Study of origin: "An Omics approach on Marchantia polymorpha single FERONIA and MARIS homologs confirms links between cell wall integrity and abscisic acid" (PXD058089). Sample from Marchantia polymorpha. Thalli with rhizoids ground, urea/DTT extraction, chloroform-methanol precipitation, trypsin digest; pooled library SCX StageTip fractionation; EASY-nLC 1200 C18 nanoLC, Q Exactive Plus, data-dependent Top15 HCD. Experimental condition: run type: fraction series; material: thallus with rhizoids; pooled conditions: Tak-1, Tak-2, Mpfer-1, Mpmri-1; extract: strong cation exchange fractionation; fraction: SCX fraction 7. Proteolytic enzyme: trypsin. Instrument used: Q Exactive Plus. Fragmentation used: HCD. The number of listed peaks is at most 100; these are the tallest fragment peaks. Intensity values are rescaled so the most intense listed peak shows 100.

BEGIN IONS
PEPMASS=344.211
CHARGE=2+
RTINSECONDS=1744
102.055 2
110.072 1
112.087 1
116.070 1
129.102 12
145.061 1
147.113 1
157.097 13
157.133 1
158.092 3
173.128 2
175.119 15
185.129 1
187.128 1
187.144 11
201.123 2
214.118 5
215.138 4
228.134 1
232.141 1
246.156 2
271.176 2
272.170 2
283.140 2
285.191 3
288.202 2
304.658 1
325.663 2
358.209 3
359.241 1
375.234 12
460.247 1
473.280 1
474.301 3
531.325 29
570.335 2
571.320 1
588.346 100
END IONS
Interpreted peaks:
175.119 → y1 +R
288.202 → y2 +L
375.234 → y3 +S
474.301 → y4 +V
531.325 → y5 +G
588.346 → y6 +G
157.097 → b2 +VG
214.118 → b3 +G
158.092 → y1-NH3
271.176 → y2-NH3
358.209 → y3-NH3
570.335 → y6-H2O
571.320 → y6-NH3
129.102 → a2
173.128 → SL-CO internal
201.123 → SL internal
112.087 → Imm-R-NH3
Leading candidate: VGGVSLR
Conf.: 0.99
Modified residues: none | Formula: C29H54N10O9 | Intensity explained: 83% | Precursor neutral mass: 686.407 Da